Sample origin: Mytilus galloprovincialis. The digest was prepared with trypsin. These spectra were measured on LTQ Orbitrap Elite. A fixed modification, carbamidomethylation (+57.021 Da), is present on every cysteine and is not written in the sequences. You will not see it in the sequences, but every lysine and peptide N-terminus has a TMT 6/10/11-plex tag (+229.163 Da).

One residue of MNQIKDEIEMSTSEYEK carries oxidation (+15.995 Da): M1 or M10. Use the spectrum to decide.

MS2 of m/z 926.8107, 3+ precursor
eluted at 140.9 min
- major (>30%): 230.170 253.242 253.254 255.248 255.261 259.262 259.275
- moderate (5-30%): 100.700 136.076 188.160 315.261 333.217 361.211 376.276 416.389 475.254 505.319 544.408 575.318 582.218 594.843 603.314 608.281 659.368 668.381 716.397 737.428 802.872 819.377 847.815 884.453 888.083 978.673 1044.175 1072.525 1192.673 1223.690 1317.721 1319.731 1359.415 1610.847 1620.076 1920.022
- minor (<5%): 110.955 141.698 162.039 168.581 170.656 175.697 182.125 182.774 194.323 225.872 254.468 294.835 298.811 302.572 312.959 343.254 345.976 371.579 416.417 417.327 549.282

It is on M10, making the peptide MNQIKDEIEM[+15.9949]STSEYEK. Ion evidence (b3 at 603.314, b7 2+ at 659.368 and b7 at 1317.721) fits M10, not M1.

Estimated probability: 99%
Ions assigned: 136.076 imm(Y), 230.170 intact tag, 333.217 a1, 361.211 b1, 376.276 y1, 475.254 b2, 505.319 y2, 575.318 a3, 594.843 b6 2+, 603.314 b3, 659.368 b7 2+, 668.381 y3, 716.397 b4, 884.453 y5, 1317.721 b7